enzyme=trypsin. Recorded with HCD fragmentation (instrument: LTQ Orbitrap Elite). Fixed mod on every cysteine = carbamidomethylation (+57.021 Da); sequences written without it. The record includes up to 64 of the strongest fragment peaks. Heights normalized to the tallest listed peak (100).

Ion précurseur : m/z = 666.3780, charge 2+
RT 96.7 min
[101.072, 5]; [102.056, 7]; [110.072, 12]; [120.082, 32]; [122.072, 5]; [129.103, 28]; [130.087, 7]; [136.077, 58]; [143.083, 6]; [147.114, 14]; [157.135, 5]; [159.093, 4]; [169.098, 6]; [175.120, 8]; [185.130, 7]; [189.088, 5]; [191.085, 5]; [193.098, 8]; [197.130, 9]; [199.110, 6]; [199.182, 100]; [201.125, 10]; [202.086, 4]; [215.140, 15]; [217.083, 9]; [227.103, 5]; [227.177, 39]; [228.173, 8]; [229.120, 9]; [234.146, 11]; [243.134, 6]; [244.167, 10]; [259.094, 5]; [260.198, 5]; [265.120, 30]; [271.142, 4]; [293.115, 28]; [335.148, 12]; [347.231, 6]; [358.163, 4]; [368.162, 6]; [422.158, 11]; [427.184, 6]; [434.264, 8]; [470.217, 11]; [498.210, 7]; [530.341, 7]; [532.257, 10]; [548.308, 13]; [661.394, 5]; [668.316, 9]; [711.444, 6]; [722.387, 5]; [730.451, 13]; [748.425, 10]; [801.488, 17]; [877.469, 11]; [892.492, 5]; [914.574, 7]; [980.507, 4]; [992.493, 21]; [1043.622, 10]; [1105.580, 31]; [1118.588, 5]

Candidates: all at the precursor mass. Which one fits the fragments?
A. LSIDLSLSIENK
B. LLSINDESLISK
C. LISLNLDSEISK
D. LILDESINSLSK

Selected: D, LILDESINSLSK. Matched b and y ions: 2 for A, 5 for B, 5 for C and 11 for D.

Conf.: secure
Peaks accounted for: 102.056 (immonium E), 129.103 (y(1)-H2O), 130.087 (y(1)-NH3), 147.114 (y(1)), 199.182 (a(2)), 227.177 (b(2)), 234.146 (y(2)), 347.231 (y(3)), 358.163 (internal LDE), 434.264 (y(4)), 548.308 (y(5)), 661.394 (y(6)), 748.425 (y(7)), 877.469 (y(8)), 992.493 (y(9)), 1105.580 (y(10))